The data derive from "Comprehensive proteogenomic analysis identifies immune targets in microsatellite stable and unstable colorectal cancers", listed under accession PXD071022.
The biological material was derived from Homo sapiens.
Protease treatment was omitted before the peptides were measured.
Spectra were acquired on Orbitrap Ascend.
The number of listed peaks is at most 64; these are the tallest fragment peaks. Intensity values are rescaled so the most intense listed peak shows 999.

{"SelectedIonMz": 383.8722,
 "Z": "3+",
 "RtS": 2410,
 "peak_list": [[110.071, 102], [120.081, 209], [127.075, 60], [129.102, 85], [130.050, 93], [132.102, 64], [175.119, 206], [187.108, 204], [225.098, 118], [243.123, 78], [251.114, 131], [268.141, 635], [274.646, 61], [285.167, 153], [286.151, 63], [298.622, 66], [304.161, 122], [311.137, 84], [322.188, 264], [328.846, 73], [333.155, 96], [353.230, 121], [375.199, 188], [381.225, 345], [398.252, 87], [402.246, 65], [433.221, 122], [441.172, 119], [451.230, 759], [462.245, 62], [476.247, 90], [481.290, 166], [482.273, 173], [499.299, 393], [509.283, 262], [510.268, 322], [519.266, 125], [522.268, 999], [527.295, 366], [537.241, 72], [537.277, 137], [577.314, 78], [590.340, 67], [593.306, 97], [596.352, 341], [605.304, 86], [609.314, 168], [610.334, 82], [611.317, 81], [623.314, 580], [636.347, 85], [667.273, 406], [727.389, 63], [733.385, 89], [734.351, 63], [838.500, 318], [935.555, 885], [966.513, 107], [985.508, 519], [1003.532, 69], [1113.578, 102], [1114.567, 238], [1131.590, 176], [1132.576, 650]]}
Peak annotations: y2 (322.188); y3 (451.230); y4 (522.268); y5 (623.314); y7^2+ (433.221); b2 (285.167); b3 (398.252); b4 (527.295); y5-H2O (605.304); y6-H2O (734.351); y8-H2O (1003.532); b2-NH3 (268.141); b3-NH3 (381.225); b4-H2O (509.283); b4-NH3 (510.268); b5-H2O (610.334); b5-NH3 (611.317); b8-H2O (966.513); a4 (499.299); ER internal (286.151); immonium F (120.081)
Assignment: QRLETAERF
Match confidence: 0.99
Calculated mass: 1148.5938 Da
Mass error: +0.8 ppm
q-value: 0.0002
Organism: Homo sapiens